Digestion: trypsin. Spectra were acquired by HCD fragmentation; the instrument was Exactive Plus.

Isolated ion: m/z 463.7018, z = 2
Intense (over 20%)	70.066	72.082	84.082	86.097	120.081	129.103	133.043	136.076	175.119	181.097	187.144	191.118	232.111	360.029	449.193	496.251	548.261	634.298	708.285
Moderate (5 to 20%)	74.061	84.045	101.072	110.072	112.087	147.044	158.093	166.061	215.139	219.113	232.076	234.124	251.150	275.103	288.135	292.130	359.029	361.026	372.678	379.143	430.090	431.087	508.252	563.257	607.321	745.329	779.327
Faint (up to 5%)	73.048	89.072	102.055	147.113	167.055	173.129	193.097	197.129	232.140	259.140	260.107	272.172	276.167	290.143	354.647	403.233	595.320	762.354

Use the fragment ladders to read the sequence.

For precursor m/z 463.7018 and charge 2+: neutral mass 925.389 Da.

The y series goes from the C-terminus, and its starting value is water plus a proton (19.018):
y1 175.119: +156.101 = R
y2 232.140: +57.021 = G
y4 449.193: +217.053 = maybe C(+57.02) + G; order not shown
y5 548.261: +99.068 = V
y6 708.285: +160.024 = C(+57.02)
y7 779.327: +71.042 = A
MH+ - last y ion: 147.07 = F

b ions, from the N-terminus, starting at a proton (1.007):
b2 219.113: +218.106 = maybe A + F; order not shown
b3 379.143: +160.030 = C(+57.02)

Combined: FAC(cam)V[217.053]GR. These steps give only the mass of each gap.

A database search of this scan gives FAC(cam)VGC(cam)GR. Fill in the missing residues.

217.053 = GC(cam) (calculated 217.052)
The whole peptide comes to 925.390 Da, against 925.389 measured.

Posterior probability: 0.99
Annotated peaks: imm F at 120.08; imm V at 72.08; y4 at 449.19; a2 at 191.12; imm C(cam) at 133.04; y1 at 175.12; y6 at 708.29; y5 at 548.26; b2 at 219.11; b3 at 379.14; y7 at 779.33; y1-NH3 at 158.09; imm R-NH3 at 112.09; y6++ at 354.65; y2 at 232.14